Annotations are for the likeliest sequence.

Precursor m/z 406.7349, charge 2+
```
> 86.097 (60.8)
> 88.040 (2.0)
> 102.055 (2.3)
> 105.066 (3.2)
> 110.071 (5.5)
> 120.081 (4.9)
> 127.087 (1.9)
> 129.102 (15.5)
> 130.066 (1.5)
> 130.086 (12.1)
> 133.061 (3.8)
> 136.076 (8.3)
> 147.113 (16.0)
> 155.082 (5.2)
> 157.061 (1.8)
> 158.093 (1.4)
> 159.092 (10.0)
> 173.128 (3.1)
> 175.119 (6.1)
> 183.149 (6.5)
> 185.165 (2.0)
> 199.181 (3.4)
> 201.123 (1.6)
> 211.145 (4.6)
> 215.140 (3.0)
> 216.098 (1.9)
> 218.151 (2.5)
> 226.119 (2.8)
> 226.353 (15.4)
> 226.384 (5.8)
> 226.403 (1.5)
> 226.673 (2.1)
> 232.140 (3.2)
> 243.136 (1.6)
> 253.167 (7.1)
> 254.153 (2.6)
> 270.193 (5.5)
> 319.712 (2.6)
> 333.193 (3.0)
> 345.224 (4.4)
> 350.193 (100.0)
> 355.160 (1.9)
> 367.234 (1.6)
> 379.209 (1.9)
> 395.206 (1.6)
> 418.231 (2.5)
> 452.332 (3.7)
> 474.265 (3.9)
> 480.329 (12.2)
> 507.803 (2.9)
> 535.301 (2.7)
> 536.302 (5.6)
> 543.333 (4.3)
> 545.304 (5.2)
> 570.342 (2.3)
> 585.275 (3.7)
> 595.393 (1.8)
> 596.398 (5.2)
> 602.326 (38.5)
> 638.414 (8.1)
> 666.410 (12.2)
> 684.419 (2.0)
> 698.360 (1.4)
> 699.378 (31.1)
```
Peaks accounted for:
y1: 175.119
y3: 345.224
y4: 474.265
y5: 545.304
y6: 602.326
y7: 699.378
y7++: 350.193
b2: 211.145
y1-NH3: 158.093
y2-H2O: 270.193
a2: 183.149
internal-PG-CO: 127.087
internal-PG: 155.082
internal-PGA: 226.119
internal-PGAE: 355.160
immonium L/I: 86.097
immonium E: 102.055
Ranking: {"IPGAEGLR": "secure"}
Molecular formula: C35H61N11O11; Theoretical neutral mass: 811.4552 Da; Mass error: +0.1 ppm; Intensity explained: 56%; Source protein: E3 ubiquitin-protein ligase HERC2 (HERC2, O95714); Location: 3632-3639; Protein's organism: Homo sapiens; Observed mass: 811.455 Da; Order not fixed by the main ion series: G6-L7

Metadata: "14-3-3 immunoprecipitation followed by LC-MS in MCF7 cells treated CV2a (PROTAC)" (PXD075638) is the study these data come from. Source species: Homo sapiens. The digesting enzyme was trypsin. Peptides were fragmented with HCD and the spectra were recorded on Orbitrap Exploris 480.